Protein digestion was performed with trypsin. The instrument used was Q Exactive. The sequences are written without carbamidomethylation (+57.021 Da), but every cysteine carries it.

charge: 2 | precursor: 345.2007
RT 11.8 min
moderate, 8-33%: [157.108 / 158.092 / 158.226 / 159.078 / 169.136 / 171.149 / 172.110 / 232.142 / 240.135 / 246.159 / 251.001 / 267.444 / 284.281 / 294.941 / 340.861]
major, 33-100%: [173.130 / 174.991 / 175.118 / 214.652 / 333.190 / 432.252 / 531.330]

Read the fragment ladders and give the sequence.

Precursor m/z 345.2007 at 2+ works out to 688.387 Da neutral mass.

The y series is read from the C-terminus and starts from water plus a proton (19.018):
y1 175.118: +156.100 = R
y2 232.142: +57.024 = G
y3 333.190: +101.048 = T
y4 432.252: +99.062 = V
y5 531.330: +99.078 = V
Final y -> MH+: 158.06 = a gap that fits A + S, or G + T (order open)

Partial sequence: {158.06}VVTGR.

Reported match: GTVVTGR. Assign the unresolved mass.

158.06 = GT (calculated 158.069)
The whole peptide comes to 688.387 Da, against 688.387 measured.

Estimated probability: 99%
Assignments:
ion	m/z
y1-H2O	157.108
y1-NH3	158.092
b2	159.078
y1	175.118
y2	232.142
b3-H2O	240.135
y3	333.190
y4	432.252
y5	531.330